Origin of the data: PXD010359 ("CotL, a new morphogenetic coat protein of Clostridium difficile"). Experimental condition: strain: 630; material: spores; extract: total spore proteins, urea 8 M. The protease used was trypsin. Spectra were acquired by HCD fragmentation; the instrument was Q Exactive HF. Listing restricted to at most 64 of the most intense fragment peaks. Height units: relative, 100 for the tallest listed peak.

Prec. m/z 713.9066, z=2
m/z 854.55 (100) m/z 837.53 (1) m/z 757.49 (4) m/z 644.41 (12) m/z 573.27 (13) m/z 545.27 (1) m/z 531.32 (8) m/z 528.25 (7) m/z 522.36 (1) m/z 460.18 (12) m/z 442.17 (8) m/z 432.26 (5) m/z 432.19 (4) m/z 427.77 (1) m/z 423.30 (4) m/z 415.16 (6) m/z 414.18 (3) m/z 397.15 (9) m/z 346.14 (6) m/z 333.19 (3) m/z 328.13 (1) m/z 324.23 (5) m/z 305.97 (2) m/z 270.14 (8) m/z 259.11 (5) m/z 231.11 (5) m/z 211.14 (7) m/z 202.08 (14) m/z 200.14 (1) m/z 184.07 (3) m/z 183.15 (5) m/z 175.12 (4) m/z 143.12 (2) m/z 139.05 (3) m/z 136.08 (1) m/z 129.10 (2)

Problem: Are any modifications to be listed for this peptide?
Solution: Modified: yes (cyclisation to pyroglutamate on the N-terminus).

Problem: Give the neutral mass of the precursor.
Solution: By the relation M = (m/z − 1.00728) × 2, M is 1425.799 Da.

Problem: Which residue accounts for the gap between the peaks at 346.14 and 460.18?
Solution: The gap is 114.04, which matches asparagine (N), residue mass 114.04.

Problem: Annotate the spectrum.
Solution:
  175.12 y1
  333.19 y3
  432.26 y4
  531.32 y5
  644.41 y6
  757.49 y7
  854.55 y8
  427.77 y8++
  259.11 b2
  346.14 b3
  460.18 b4
  573.27 b5
  328.13 b3-H2O
  442.17 b4-H2O
  231.11 a2
  432.19 a4
  183.15 internal IP-CO
  184.07 internal SN-H2O
  202.08 internal SN
  211.14 internal IP
  324.23 internal IPI
  423.30 internal PIIV
  522.36 internal PIIVV

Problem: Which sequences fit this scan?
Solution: (pyro)-QFSNIPIIVVSAR
Probability correct: 99%

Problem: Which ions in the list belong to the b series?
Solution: b2, b3, b4 and b5.

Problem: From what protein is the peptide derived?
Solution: Stage 0 sporulation protein A homolog (kdpE, Q187E0), residues 71 to 83.

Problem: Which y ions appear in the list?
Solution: y1, y3, y4, y5, y6, y7 and y8.